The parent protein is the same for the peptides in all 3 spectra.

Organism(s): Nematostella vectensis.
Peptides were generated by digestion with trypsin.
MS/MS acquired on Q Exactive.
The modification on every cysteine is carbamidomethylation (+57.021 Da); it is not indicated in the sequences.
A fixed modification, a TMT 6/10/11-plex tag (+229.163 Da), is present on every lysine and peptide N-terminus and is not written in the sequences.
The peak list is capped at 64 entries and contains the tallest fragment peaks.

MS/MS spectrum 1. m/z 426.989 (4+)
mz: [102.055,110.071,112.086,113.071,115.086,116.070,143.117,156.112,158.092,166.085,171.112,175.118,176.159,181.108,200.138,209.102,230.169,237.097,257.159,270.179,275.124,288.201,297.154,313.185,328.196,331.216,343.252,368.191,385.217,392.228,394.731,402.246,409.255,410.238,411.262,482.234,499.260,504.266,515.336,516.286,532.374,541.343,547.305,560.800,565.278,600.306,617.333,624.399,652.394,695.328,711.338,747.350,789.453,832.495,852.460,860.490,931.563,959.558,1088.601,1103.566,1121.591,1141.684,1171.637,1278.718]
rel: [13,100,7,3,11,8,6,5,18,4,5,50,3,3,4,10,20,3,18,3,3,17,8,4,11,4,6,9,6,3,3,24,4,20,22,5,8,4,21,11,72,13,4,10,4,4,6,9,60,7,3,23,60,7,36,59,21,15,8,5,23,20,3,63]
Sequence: TALHHAVETNNLR
Est. probability: 0.99
Peaks accounted for: {"110.07": "immonium H", "652.39": "b4", "789.45": "b5", "860.49": "b6", "175.12": "y1", "402.25": "y3", "515.34": "b3", "931.56": "a7", "230.17": "whole tag", "158.09": "y1-NH3", "288.20": "y2", "959.56": "b7", "102.06": "immonium E", "516.29": "y4", "209.10": "int(HA)", "624.40": "a4", "499.26": "y4-NH3", "1088.60": "b8", "112.09": "immonium R-NH3", "832.50": "a6", "385.22": "y3-NH3", "143.12": "int(AV-CO)", "617.33": "y5", "171.11": "int(AV)", "600.31": "y5-NH3", "331.22": "b1", "181.11": "int(HA-CO)", "1171.64": "b9-H2O", "275.12": "int(HH)"}

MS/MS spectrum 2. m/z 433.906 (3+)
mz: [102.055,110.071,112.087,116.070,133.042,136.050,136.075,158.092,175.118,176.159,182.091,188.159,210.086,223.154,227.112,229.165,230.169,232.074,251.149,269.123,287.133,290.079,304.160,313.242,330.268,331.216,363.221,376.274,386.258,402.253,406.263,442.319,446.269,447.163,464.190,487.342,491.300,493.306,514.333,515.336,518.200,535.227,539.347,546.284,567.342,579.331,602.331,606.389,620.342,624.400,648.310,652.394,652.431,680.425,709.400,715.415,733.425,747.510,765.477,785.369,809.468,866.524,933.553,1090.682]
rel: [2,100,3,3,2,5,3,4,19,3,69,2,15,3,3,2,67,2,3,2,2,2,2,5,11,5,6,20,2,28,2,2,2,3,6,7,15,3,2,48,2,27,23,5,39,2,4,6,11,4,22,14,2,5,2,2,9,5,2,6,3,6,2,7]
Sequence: TALHLACER
Est. probability: 0.99
Peaks accounted for: {"110.07": "immonium H", "230.17": "whole tag", "515.34": "b3", "402.25": "b2", "535.23": "y4", "648.31": "y5", "175.12": "y1", "652.39": "b4", "487.34": "a3", "785.37": "y6", "464.19": "y3", "331.22": "b1", "624.40": "a4", "158.09": "y1-NH3", "112.09": "immonium R-NH3", "447.16": "y3-NH3", "223.15": "int(LH-CO)", "251.15": "int(LH)", "290.08": "int(CE)", "133.04": "immonium C(cam)", "287.13": "y2-NH3", "765.48": "b5", "232.07": "int(AC)", "518.20": "y4-NH3", "304.16": "y2", "102.06": "immonium E"}

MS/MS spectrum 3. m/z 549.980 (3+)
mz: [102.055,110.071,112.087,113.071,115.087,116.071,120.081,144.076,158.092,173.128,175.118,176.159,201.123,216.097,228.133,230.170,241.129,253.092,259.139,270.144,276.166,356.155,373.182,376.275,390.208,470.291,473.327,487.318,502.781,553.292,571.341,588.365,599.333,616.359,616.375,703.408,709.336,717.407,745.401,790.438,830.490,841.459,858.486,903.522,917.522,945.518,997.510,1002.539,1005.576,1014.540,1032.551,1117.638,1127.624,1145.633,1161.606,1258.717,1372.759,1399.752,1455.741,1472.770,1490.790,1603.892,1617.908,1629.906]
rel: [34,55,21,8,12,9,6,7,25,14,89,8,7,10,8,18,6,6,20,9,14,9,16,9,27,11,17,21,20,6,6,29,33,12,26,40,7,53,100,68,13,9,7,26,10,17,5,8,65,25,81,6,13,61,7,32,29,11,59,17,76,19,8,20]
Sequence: TREEISSILNTR
Est. probability: 0.99
Peaks accounted for: {"745.40": "b4", "175.12": "y1", "1032.55": "b7", "790.44": "y7", "1145.63": "b8", "717.41": "a4", "703.41": "y6", "102.06": "immonium E", "599.33": "b3-NH3", "1258.72": "b9", "588.37": "a3", "1372.76": "b10", "390.21": "y3", "616.38": "y5", "903.52": "y8", "158.09": "y1-NH3", "1014.54": "b7-H2O", "487.32": "b2", "112.09": "immonium R-NH3", "259.14": "y2-NH3", "230.17": "whole tag", "945.52": "b6", "373.18": "y3-NH3", "173.13": "int(IS-CO)", "276.17": "y2", "830.49": "a5", "1127.62": "b8-H2O", "616.36": "b3", "470.29": "b2-NH3", "917.52": "a6", "216.10": "int(NT)", "841.46": "b5-NH3", "228.13": "int(LN)", "858.49": "b5", "201.12": "int(IS)", "1161.61": "y10", "1117.64": "a8"}

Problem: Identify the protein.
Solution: I-kappa-B (A7UNT3).

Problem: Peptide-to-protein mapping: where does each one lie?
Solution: TALHLACER (215-223), TREEISSILNTR (245-256), TALHHAVETNNLR (296-308).

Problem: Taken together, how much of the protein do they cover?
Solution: 34 of 383 amino acid residues (9%).